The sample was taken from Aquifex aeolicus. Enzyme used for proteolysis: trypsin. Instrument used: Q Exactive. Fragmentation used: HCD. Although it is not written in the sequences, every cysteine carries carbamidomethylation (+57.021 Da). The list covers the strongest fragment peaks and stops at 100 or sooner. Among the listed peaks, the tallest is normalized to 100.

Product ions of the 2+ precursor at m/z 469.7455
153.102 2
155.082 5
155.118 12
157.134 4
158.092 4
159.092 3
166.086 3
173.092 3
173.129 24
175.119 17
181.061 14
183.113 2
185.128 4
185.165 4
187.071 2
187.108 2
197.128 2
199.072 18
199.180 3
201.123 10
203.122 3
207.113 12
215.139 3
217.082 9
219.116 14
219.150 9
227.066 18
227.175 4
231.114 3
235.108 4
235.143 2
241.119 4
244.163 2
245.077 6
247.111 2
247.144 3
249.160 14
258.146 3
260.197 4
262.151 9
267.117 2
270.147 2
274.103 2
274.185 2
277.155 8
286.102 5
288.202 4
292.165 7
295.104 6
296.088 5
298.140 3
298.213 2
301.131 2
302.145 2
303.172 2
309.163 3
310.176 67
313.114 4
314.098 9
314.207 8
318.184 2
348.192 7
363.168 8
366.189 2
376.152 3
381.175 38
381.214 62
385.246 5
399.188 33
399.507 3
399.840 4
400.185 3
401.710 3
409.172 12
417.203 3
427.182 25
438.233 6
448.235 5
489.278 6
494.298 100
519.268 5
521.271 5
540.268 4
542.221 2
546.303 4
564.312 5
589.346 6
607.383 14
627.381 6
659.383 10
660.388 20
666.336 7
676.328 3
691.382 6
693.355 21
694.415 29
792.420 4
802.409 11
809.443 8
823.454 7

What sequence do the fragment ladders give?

The precursor at m/z 469.7455 with charge 2+ has a neutral mass of 937.476 Da.

y series (read from the C-terminus; start 19.018, water plus a proton):
y2 310.176: +291.158 = a gap that may be K + Y (this step gives no order)
y3 381.214: +71.038 = A
y4 494.298: +113.084 = L/I
y5 607.383: +113.085 = L/I
y6 694.415: +87.032 = S
y7 809.443: +115.028 = D
The gap from the last y ion to the whole peptide (MH+) is 129.04, which corresponds to E

From these steps alone: EDSLLA<291.158>. Any L could be I.

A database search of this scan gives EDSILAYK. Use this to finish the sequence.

- YK: calculated 291.158, observed 291.158
Calculated mass 937.476 Da; observed 937.476 Da.

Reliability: very strong
Assignments: a2 217.082; b2-H2O 227.066; b2 245.077; y2-H2O 292.165; int(ILA) 298.213; y2 310.176; b3-H2O 314.098; int(SIL) 314.207; int(LAY) 348.192; y3 381.214; int(SILA) 385.246; b4-H2O 427.182; y4 494.298; b5-H2O 540.268; y5 607.383; y6 694.415; y7-NH3 792.420; y7 809.443
Further peaks fit a co-eluting peptide: SGEFASWR [z=2] - y1 175.119; b3 274.103; y3 448.235; y4 519.268; y5 666.336